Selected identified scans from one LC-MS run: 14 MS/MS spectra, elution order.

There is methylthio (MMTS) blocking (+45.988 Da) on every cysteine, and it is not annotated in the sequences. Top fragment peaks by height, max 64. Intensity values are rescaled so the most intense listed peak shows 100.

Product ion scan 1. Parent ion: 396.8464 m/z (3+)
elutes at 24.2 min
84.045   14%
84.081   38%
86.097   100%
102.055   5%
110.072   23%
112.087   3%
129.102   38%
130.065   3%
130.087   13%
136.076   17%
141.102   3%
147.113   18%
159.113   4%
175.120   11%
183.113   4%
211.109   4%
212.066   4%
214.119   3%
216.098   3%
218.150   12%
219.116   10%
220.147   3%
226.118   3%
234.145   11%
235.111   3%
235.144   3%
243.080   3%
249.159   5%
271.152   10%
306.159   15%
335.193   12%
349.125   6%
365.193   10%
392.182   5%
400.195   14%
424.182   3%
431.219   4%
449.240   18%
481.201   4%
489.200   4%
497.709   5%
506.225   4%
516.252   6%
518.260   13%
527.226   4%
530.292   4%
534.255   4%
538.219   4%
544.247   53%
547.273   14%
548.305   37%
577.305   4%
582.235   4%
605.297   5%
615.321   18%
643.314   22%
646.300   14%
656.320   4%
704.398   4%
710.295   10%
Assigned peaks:
* 84.045 = immonium E-H2O
* 86.097 = immonium L/I
* 102.055 = immonium E
* 110.072 = immonium H
* 112.087 = immonium R-NH3
* 175.120 = y1
* 211.109 = b2-NH3
* 306.159 = y2
* 392.182 = y6-CH4SO^2
* 424.182 = y6^2
* 481.201 = y7^2
* 506.225 = y8-CH4SO^2
* 538.219 = y8^2
* 582.235 = y4
* 646.300 = y5-CH4SO
* 710.295 = y5
Assignment: LNNHQM(ox)EMR, 0.95
Precursor neutral mass: 1187.517 Da

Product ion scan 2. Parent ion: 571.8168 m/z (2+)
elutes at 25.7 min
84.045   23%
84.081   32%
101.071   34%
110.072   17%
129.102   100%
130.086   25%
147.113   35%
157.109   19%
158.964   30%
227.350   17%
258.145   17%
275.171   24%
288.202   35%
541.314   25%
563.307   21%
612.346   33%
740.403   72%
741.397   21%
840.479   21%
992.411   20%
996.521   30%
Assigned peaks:
* 84.045 = immonium Q-NH3
* 84.081 = immonium K-NH3
* 101.071 = immonium Q
* 129.102 = y1-H2O
* 130.086 = y1-NH3
* 147.113 = y1
* 258.145 = y2-NH3
* 275.171 = y2
* 541.314 = b5
* 563.307 = precursor-NH3^2
* 612.346 = b6
* 740.403 = b7
* 996.521 = b9
Assignment: RSPSIAQQQK, 0.99
Precursor neutral mass: 1141.619 Da

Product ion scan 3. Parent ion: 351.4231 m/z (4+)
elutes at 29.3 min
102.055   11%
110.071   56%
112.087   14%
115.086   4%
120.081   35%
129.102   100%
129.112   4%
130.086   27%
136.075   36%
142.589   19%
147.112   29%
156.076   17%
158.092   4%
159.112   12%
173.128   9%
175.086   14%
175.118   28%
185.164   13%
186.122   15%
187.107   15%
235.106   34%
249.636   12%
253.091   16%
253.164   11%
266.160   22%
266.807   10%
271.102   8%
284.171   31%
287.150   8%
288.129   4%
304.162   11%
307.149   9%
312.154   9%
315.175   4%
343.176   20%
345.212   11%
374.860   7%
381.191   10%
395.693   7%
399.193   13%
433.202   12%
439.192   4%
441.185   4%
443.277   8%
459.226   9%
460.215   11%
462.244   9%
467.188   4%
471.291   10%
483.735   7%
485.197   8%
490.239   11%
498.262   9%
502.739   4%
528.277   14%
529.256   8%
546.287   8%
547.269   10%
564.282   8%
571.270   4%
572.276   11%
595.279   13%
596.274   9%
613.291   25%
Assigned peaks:
* 102.055 = immonium E
* 110.071 = immonium H
* 112.087 = immonium R-NH3
* 120.081 = immonium F
* 129.102 = y1-H2O
* 129.112 = immonium R
* 130.086 = y1-NH3
* 142.589 = y2^2
* 147.112 = y1
* 235.106 = a2
* 249.636 = y4^2
* 266.160 = y2-H2O
* 266.807 = y7^3
* 284.171 = y2
* 307.149 = y5^2
* 381.191 = y3-H2O
* 395.693 = b7^2
* 399.193 = y3
* 467.188 = DVDH internal
* 483.735 = y9-H2O^2
* 490.239 = FRGE internal
* 498.262 = y4
* 502.739 = b9^2
* 595.279 = y5-H2O
* 613.291 = y5
Assignment: DFRGEGKDVDHK, 0.99
Precursor neutral mass: 1401.663 Da

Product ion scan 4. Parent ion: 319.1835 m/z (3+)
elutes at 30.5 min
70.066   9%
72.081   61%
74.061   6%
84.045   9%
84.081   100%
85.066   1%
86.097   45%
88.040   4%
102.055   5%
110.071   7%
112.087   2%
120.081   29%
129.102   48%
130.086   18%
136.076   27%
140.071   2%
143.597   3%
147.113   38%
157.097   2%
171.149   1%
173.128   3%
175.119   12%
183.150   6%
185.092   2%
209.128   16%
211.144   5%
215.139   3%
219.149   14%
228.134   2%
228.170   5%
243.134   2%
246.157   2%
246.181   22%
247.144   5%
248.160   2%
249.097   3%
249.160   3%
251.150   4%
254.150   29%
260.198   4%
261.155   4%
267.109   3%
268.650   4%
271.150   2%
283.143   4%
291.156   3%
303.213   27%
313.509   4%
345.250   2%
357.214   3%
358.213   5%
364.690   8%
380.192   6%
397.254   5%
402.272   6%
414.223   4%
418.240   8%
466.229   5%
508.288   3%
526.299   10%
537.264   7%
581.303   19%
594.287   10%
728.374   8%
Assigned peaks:
* 72.081 = immonium V
* 84.081 = immonium K-NH3
* 88.040 = immonium D
* 112.087 = immonium R-NH3
* 120.081 = immonium F
* 136.076 = immonium Y
* 143.597 = y2-NH3^2
* 175.119 = y1
* 211.144 = b2-NH3
* 228.170 = b2
* 291.156 = y4^2
* 303.213 = y2
* 313.509 = precursor-NH3^3
* 358.213 = b3-NH3
* 364.690 = y5^2
* 414.223 = y6^2
* 418.240 = y3
* 581.303 = y4
* 728.374 = y5
Assignment: KVFYDKR, 0.99
Precursor neutral mass: 954.529 Da

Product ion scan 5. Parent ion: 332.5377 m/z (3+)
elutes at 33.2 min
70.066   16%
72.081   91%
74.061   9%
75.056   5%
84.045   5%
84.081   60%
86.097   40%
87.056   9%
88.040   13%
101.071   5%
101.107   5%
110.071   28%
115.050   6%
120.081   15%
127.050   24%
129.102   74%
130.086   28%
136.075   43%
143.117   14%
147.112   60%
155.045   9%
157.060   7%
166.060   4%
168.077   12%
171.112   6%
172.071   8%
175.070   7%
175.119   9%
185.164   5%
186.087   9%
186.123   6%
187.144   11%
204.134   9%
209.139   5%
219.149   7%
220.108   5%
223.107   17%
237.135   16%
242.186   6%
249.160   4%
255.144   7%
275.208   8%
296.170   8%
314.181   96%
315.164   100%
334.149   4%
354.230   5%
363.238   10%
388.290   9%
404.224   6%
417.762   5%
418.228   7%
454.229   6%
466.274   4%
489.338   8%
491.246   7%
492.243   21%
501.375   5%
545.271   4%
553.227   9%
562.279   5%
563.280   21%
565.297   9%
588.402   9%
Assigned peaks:
* 72.081 = immonium V
* 74.061 = y1^2
* 84.081 = immonium K-NH3
* 86.097 = immonium L/I
* 87.056 = immonium N
* 101.107 = immonium K
* 110.071 = immonium H
* 129.102 = y1-H2O
* 130.086 = y1-NH3
* 147.112 = y1
* 155.045 = b2-NH3
* 172.071 = b2
* 275.208 = y2
* 354.230 = y6-H2O^2
* 363.238 = y6^2
* 388.290 = y3
* 489.338 = y4
* 588.402 = y5
Assignment: GNVHVTLKK, 0.99
Precursor neutral mass: 994.591 Da

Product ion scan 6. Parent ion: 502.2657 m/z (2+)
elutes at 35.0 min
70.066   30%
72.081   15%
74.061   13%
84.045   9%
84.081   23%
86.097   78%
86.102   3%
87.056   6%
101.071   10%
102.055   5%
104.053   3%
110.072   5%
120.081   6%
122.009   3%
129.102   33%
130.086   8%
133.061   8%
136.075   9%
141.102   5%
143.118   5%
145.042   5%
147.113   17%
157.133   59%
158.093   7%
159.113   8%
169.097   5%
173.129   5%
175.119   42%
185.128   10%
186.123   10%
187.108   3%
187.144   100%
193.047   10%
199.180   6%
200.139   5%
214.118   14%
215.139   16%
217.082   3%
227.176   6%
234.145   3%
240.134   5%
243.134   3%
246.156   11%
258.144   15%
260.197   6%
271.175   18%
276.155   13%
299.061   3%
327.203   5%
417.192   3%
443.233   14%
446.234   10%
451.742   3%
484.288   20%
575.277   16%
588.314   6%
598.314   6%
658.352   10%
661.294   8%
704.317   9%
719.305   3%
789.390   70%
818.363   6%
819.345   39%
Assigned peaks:
* 70.066 = immonium P
* 74.061 = a1
* 84.045 = immonium E-H2O
* 84.081 = immonium K-NH3
* 86.097 = immonium L/I
* 102.055 = immonium E
* 104.053 = immonium M
* 129.102 = y1-H2O
* 130.086 = y1-NH3
* 147.113 = y1
* 187.144 = a2
* 215.139 = b2
* 258.144 = y2-H2O
* 276.155 = y2
* 417.192 = MER internal
* 451.742 = y7^2
* 658.352 = y5
* 789.390 = y6
Assignment: TIMERPEK, 0.99
Precursor neutral mass: 1002.517 Da

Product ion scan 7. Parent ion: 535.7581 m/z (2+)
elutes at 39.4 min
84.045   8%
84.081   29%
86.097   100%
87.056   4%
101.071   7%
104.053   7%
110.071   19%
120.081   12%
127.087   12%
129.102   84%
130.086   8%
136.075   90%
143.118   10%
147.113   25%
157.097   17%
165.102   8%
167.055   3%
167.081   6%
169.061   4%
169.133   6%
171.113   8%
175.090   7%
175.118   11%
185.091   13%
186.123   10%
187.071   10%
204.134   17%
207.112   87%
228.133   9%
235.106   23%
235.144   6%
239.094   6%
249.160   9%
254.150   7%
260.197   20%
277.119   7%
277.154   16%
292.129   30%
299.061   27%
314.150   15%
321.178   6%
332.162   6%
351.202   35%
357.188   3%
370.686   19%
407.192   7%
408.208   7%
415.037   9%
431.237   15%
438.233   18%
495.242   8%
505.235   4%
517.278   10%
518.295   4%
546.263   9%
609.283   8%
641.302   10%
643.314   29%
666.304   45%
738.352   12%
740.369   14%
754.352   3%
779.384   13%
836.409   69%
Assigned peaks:
* 84.081 = immonium K-NH3
* 86.097 = immonium L/I
* 87.056 = immonium N
* 129.102 = y1-H2O
* 130.086 = y1-NH3
* 136.075 = immonium Y
* 143.118 = GL-CO internal
* 147.113 = y1
* 171.113 = GL internal
* 207.112 = a2
* 228.133 = GLG internal
* 235.106 = b2
* 292.129 = b3
* 321.178 = y3
* 408.208 = y4
* 495.242 = y5
* 609.283 = y6
* 666.304 = y7
* 779.384 = y8
* 836.409 = y9
Assignment: AYGLGNSSSSK, 0.99
Precursor neutral mass: 1069.502 Da

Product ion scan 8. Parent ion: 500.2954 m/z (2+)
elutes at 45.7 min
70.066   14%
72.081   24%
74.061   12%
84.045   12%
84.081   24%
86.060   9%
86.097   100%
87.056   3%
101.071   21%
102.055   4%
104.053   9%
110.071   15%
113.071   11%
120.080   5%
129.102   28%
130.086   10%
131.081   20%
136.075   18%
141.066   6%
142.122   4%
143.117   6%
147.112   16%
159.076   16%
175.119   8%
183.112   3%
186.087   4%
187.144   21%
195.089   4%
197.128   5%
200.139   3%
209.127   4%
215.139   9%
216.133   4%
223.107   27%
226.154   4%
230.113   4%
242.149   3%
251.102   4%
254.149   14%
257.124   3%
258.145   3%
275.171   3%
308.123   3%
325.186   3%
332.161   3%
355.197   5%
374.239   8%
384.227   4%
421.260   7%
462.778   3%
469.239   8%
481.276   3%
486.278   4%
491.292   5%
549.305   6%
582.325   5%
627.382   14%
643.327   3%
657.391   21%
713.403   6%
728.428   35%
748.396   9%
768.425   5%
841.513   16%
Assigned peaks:
* 70.066 = immonium P
* 74.061 = immonium T
* 84.045 = immonium Q-NH3
* 84.081 = immonium K-NH3
* 86.097 = immonium L/I
* 101.071 = immonium Q
* 129.102 = y1-H2O
* 130.086 = y1-NH3
* 147.112 = y1
* 187.144 = a2
* 197.128 = b2-H2O
* 215.139 = b2
* 258.145 = y2-NH3
* 275.171 = y2
* 325.186 = b3-H2O
* 384.227 = y7-H2O^2
* 491.292 = precursor-H2O^2
* 657.391 = y6
* 768.425 = y7-NH3
Assignment: ITQPTAIQK, 0.98
Precursor neutral mass: 998.576 Da

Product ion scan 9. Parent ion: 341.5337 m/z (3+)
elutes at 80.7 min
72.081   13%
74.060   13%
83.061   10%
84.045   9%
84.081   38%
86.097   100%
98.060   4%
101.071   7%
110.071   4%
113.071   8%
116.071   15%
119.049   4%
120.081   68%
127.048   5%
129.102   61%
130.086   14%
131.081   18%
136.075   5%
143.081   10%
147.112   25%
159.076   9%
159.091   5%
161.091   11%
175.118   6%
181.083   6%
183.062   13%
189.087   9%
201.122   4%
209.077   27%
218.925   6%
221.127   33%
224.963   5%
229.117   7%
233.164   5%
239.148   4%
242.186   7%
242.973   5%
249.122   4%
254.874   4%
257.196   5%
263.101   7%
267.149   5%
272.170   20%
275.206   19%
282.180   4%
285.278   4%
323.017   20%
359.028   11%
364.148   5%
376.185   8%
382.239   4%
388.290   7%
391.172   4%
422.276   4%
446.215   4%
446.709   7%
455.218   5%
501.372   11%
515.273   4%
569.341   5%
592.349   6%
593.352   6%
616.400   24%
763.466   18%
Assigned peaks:
* 74.060 = y1^2
* 84.081 = immonium K-NH3
* 86.097 = immonium L/I
* 120.081 = immonium F
* 129.102 = y1-H2O
* 130.086 = y1-NH3
* 131.081 = a2
* 147.112 = y1
* 159.076 = b2
* 161.091 = ST-CO internal
* 189.087 = ST internal
* 201.122 = DL-CO internal
* 221.127 = TF-CO internal
* 229.117 = DL internal
* 242.186 = LK internal
* 249.122 = TF internal
* 257.196 = y2-H2O
* 263.101 = FD internal
* 275.206 = y2
* 364.148 = TFD internal
* 376.185 = FDL internal
* 382.239 = y6^2
* 388.290 = y3
* 501.372 = y4
* 616.400 = y5
* 763.466 = y6
Assignment: ASTFDLLKK, 0.99
Precursor neutral mass: 1021.579 Da

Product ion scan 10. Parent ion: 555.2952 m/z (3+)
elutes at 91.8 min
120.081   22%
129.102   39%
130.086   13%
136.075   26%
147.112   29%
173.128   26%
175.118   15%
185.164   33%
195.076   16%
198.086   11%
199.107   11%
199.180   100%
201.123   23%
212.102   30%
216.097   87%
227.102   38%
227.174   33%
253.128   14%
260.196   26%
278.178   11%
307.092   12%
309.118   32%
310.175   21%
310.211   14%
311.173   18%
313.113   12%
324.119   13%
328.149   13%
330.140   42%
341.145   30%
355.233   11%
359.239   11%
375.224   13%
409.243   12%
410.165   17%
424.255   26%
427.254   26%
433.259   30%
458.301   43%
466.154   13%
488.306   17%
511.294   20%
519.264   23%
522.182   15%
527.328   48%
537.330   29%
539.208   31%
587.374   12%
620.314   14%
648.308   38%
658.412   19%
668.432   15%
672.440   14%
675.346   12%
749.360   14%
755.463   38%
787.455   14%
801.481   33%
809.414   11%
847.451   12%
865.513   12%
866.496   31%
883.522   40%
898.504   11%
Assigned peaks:
* 120.081 = immonium F
* 129.102 = y1-H2O
* 130.086 = y1-NH3
* 147.112 = y1
* 260.196 = y2
* 375.224 = y3
* 488.306 = y4
* 519.264 = b4
* 587.374 = y5
* 620.314 = a5
* 648.308 = b5
* 658.412 = y6
* 749.360 = b6
* 787.455 = y7
Assignment: RFTNETQEAVLDLK, 0.99
Precursor neutral mass: 1662.864 Da

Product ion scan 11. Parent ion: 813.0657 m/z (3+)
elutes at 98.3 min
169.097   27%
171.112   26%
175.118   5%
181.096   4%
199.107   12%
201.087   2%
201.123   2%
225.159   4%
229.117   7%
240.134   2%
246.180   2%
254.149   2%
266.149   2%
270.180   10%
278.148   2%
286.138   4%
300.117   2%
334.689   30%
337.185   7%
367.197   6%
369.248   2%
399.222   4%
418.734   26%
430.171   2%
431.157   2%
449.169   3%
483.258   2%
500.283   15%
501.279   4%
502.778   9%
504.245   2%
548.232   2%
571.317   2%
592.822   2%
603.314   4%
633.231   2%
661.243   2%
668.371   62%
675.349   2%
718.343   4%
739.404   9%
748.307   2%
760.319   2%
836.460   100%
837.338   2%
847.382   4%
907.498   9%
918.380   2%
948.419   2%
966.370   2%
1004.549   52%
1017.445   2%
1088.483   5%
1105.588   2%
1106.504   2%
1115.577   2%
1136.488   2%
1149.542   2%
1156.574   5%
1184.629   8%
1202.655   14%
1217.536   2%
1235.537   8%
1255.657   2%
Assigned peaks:
* 169.097 = PA internal
* 171.112 = b2
* 175.118 = y1
* 181.096 = PT-H2O internal
* 199.107 = PT internal
* 201.087 = AE internal
* 201.123 = VE-CO internal
* 229.117 = VE internal
* 240.134 = APA internal
* 266.149 = PAP internal
* 270.180 = b3
* 286.138 = VEG internal
* 334.689 = y6^2
* 337.185 = PAPA internal
* 367.197 = PTPA internal
* 399.222 = b4
* 418.734 = y8^2
* 449.169 = EGFD internal
* 483.258 = y4-NH3
* 500.283 = y4
* 502.778 = y10^2
* 571.317 = y5
* 592.822 = y12-H2O^2
* 603.314 = b6
* 668.371 = y6
* 718.343 = b7
* 739.404 = y7
* 836.460 = y8
* 847.382 = b8
* 907.498 = y9
* 1004.549 = y10
* 1017.445 = b10-H2O
* 1088.483 = b11-H2O
* 1105.588 = y11
* 1106.504 = b11
* 1184.629 = y12-H2O
* 1202.655 = y12
* 1217.536 = b12-H2O
* 1235.537 = b12
Assignment: AVVEGFDETSAEPTPAPAPAPVER, 0.99
Precursor neutral mass: 2436.175 Da

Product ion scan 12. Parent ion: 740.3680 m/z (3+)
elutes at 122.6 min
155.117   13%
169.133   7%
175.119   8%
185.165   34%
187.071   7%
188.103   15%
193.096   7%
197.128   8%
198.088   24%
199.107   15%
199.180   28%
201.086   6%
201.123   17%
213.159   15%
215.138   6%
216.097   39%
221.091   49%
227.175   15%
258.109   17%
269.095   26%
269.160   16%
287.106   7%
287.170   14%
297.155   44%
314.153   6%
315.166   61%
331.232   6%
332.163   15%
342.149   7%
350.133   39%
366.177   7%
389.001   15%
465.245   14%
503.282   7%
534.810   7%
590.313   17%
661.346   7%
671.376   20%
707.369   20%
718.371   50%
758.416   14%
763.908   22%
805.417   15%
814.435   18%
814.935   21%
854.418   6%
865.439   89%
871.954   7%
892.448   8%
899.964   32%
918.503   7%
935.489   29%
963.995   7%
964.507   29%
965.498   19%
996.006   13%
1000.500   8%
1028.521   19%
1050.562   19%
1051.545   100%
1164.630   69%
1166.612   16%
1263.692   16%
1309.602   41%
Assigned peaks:
* 193.096 = a2
* 221.091 = b2
* 350.133 = b3
* 534.810 = y9^2
* 707.369 = y12^2
* 763.908 = y13^2
* 814.435 = y14^2
* 814.935 = y14^2 isotope
* 899.964 = y16^2
* 935.489 = y17^2
* 1028.521 = y19^2
Assignment: YGEAGNTIESELRDVTTHVK, 0.90
Precursor neutral mass: 2218.082 Da

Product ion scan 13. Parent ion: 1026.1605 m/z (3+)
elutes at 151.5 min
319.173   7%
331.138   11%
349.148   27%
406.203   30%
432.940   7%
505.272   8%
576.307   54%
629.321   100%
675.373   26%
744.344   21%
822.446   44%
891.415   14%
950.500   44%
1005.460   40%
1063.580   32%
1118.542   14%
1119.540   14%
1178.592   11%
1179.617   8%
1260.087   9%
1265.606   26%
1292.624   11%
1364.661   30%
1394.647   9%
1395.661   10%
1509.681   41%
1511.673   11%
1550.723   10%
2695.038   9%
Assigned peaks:
* 319.173 = y3
* 331.138 = b3-H2O
* 349.148 = b3
* 406.203 = y4
* 505.272 = y5
* 576.307 = y6
* 675.373 = y7
* 822.446 = y8
* 950.500 = y9
* 1005.460 = b9-NH3
* 1063.580 = y10
* 1119.540 = b10-H2O
* 1364.661 = y25^2
* 1550.723 = b14
Assignment: NSFPLYSGRDENLGSFNDIQFVAVSSGR, 0.90
Precursor neutral mass: 3075.460 Da

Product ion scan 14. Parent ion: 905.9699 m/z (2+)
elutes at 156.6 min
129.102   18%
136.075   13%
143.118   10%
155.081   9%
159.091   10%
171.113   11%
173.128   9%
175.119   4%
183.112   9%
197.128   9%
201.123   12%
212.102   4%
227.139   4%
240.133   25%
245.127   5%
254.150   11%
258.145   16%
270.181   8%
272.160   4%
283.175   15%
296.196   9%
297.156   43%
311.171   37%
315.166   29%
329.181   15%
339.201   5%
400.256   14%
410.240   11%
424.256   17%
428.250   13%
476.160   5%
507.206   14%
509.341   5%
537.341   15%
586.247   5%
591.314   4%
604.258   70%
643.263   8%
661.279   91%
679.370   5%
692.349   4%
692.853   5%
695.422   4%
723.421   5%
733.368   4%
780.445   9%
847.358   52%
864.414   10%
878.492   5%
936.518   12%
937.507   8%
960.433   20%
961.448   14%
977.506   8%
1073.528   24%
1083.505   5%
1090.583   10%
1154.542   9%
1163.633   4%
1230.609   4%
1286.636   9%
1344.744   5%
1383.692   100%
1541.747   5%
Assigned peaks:
* 129.102 = a2
* 143.118 = GI-CO internal
* 155.081 = PG internal
* 159.091 = immonium W
* 171.113 = GI internal
* 173.128 = IS-CO internal
* 183.112 = IS-H2O internal
* 201.123 = IS internal
* 212.102 = PGG internal
* 240.133 = GIS-H2O internal
* 254.150 = ISA-H2O internal
* 258.145 = GIS internal
* 270.181 = b3
* 272.160 = ISA internal
* 311.171 = PGGV internal
* 329.181 = GISA internal
* 339.201 = b4-H2O
* 400.256 = a5
* 410.240 = b5-H2O
* 424.256 = PGGVL internal
* 428.250 = b5
* 507.206 = y5
* 537.341 = PGGVLL internal
* 604.258 = y6
* 661.279 = y7
* 692.349 = y14^2
* 692.853 = y14^2 isotope
* 847.358 = y8
* 1073.528 = y10
* 1286.636 = y13
* 1383.692 = y14
* 1541.747 = y16
Assignment: VGISAPGGVLLWGPPGCGK, 0.99
Precursor neutral mass: 1809.925 Da

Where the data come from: Material from Saccharomyces cerevisiae was analysed. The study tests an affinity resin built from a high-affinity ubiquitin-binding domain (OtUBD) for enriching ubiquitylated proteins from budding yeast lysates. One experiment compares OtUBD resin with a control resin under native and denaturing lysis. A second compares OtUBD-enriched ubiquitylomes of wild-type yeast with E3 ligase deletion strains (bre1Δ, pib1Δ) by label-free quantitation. The sample: material: whole cell lysate, affinity pulldown eluate; medium: YPD; time: mid-exponential phase. Proteolytic enzyme: trypsin. Mass spectrometer used: Q Exactive.